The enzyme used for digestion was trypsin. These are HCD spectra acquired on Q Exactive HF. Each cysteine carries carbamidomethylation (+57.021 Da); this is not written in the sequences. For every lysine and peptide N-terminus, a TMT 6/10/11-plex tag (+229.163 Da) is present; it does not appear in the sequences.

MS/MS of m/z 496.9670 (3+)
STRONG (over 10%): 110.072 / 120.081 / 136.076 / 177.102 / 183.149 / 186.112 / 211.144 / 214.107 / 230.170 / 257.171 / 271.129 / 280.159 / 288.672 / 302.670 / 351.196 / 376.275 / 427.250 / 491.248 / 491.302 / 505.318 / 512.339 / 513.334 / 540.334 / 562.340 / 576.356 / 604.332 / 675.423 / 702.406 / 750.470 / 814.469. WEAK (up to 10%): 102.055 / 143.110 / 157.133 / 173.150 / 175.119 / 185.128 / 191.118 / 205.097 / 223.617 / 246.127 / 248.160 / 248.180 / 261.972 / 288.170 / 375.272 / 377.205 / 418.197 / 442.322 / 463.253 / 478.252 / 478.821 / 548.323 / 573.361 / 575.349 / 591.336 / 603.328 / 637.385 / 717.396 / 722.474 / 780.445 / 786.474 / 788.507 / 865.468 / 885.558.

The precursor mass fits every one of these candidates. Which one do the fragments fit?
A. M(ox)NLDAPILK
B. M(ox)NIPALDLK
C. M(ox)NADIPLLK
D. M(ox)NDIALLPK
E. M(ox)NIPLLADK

Answer: E
Compare the matched b and y ions: 5 for A, 6 for B, 3 for C, 3 for D and 10 for E.

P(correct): 0.99
Peaks accounted for: 376.275 [y1]; 491.302 [y2]; 562.340 [y3]; 675.423 [y4]; 788.507 [y5]; 885.558 [y6]; 377.205 [b1]; 491.248 [b2]; 604.332 [b3]; 814.469 [b5]; 427.250 [b2-CH4SO]; 540.334 [b3-CH4SO]; 637.385 [b4-CH4SO]; 750.470 [b5-CH4SO]; 463.253 [a2]; 786.474 [a5]; 157.133 [int. LA-CO]; 183.149 [int. IP-CO]; 185.128 [int. LA]; 211.144 [int. IP]; 230.170 [cleaved tag]